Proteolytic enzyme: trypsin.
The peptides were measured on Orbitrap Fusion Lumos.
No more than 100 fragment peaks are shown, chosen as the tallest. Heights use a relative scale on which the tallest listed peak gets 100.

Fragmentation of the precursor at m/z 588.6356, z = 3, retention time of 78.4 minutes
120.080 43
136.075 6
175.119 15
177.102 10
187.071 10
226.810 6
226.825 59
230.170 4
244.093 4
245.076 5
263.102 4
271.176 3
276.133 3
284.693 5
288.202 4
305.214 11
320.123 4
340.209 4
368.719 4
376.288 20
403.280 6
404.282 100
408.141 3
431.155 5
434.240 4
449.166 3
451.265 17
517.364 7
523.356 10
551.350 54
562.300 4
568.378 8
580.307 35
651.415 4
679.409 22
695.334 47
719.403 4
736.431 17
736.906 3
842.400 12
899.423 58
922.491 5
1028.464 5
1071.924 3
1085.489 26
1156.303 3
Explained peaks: y1 = 175.119, y2 = 288.202, y3 = 451.265, y4 = 580.307, y5 = 695.334, y6 = 842.400, y7 = 899.423, y8 = 1028.464, y9 = 1085.489, b1 = 404.282, b2 = 551.350, b3 = 679.409, b4 = 736.431, b6 = 922.491, y2-NH3 = 271.176, y3-NH3 = 434.240, y4-H2O = 562.300, b4-NH3 = 719.403, a1 = 376.288, a2 = 523.356, a3 = 651.415, int(GE) = 187.071, int(GEG) = 244.093, int(DE) = 245.076, int(FD) = 263.102, int(FQ) = 276.133, int(GFD) = 320.123, int(DEY) = 408.141, int(EGFD) = 449.166, Imm-F = 120.080, Imm-Y = 136.075, tag ion = 305.214
Top candidate: (+304.21)-VFQGEGFDEYLR (99%)
Modifications: a TMTpro tag on the N-terminus; Chemical formula: C75[13C]7H119N17[15N]2O24; Calculated monoisotopic mass: 1762.8851 Da; Error: -0.1 ppm; Bonds covered: 11 of 11; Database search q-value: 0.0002